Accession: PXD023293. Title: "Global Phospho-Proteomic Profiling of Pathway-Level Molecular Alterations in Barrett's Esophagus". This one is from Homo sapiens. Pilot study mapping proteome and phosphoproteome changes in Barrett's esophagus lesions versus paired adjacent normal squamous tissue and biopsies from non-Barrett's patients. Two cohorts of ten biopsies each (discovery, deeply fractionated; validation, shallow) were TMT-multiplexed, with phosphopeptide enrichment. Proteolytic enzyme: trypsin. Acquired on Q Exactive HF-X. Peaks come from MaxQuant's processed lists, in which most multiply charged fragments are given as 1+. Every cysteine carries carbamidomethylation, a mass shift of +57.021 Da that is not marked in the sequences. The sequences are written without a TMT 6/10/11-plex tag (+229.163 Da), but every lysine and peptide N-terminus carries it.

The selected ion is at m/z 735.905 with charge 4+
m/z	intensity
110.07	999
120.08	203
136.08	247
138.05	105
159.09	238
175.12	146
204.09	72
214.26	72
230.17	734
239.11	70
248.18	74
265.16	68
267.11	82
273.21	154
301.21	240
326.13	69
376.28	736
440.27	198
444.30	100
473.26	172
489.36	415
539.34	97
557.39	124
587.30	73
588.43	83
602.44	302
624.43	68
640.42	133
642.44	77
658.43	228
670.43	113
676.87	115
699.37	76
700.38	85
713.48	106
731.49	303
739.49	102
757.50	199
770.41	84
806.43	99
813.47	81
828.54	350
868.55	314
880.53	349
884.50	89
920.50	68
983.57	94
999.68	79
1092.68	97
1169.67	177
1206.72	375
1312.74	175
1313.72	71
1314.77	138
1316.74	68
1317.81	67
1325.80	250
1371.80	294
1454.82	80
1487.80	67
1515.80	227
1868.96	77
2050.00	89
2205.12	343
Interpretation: TLITVAHTDGNYLGNSWHEILK
Certainty: 0.99
Theoretical neutral mass: 2939.5911 Da; Share of listed intensity explained: 55%; Backbone bonds with an ion: 12 of 21
Annotation:
* 110.07 = immonium H
* 136.08 = immonium Y
* 159.09 = immonium W
* 230.17 = intact tag
* 239.11 = HT internal
* 267.11 = HE internal
* 376.28 = y1
* 444.30 = b2
* 489.36 = y2
* 557.39 = b3
* 602.44 = y3
* 640.42 = b4-H2O
* 658.43 = b4
* 676.87 = b11²⁺
* 713.48 = y4-H2O
* 731.49 = y4
* 739.49 = b5-H2O
* 757.50 = b5
* 806.43 = b13-NH3²⁺
* 828.54 = b6
* 868.55 = y5
* 1487.80 = a12
* 1515.80 = b12
* 1868.96 = b16-H2O